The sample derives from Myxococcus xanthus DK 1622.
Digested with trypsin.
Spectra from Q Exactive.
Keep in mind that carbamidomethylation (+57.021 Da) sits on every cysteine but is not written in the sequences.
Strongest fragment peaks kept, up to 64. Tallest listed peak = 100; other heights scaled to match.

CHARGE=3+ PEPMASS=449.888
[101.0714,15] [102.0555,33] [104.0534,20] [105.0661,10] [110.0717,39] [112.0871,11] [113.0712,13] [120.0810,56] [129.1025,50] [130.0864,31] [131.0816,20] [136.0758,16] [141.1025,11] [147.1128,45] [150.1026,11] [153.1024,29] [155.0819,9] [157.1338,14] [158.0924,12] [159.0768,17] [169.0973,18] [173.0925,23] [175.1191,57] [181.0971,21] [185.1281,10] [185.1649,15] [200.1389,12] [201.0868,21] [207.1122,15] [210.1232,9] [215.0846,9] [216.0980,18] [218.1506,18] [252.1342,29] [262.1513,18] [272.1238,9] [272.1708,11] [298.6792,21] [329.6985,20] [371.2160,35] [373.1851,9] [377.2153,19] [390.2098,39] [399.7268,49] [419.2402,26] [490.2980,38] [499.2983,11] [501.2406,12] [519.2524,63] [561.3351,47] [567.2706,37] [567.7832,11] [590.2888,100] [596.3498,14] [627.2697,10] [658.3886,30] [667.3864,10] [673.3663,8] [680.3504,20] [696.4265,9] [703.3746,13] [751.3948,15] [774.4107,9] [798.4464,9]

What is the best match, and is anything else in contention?
GTSQAEALAEQSR
Confidence in the match: 0.99

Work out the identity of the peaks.
590.29 is y5 | 519.25 is y4 | 175.12 is y1 | 390.21 is y3 | 102.06 is imm(E) | 131.08 is a2 | 262.15 is y2 | 159.08 is b2 | 101.07 is imm(Q) | 703.37 is y6 | 501.24 is y4-H2O | 158.09 is y1-NH3 | 112.09 is imm(R-NH3) | 627.27 is b7-H2O | 272.12 is internal-AEA | 373.19 is y3-NH3 | 774.41 is y7

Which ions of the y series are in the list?
y1, y2, y3, y4, y5, y6 and y7.

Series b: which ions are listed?
b2.

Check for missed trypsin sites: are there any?
It has none.

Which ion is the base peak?
The signal at m/z 590.2888 is annotated y5: the last 5 residues (AEQSR), charge 1+.